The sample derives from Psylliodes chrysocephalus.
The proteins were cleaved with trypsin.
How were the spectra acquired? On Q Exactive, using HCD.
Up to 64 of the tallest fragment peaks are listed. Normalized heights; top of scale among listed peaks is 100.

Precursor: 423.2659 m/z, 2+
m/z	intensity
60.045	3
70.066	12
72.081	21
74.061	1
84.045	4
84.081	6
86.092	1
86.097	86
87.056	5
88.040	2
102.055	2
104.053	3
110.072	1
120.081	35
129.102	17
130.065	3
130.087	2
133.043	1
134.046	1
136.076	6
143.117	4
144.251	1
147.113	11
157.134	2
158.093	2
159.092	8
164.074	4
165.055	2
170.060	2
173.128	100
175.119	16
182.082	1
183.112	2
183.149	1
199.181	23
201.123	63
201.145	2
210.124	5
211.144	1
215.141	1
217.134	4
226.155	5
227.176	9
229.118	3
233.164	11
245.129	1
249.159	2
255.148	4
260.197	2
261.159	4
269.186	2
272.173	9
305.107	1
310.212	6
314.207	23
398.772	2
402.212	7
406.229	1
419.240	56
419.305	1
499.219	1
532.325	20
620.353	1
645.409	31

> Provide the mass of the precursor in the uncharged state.
844.517 Da, the result of (m/z minus 1.00728) times 2.

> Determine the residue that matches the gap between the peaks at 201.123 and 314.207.
Gap of 113.084 observed, consistent with residue mass 113.084 for leucine or isoleucine (L/I).

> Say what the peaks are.
y1 +R at 175.119 | y3 +PF at 419.240 | y4 +I at 532.325 | y5 +L at 645.409 | b2 +SI at 201.123 | b3 +L at 314.207 | y1-NH3 at 158.093 | y3-NH3 at 402.212 | b2-H2O at 183.112 | a1 at 60.045 | a2 at 173.128 | internal IP-CO at 183.149 | internal IL-CO at 199.181 | internal IP at 211.144 | internal PF-CO at 217.134 | internal IL at 227.176 | internal PF at 245.129 | Imm-P at 70.066 | Imm-L/I at 86.097 | Imm-F at 120.081

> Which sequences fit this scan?
1) SILIPFR 85%

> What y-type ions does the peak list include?
y1, y3, y4 and y5.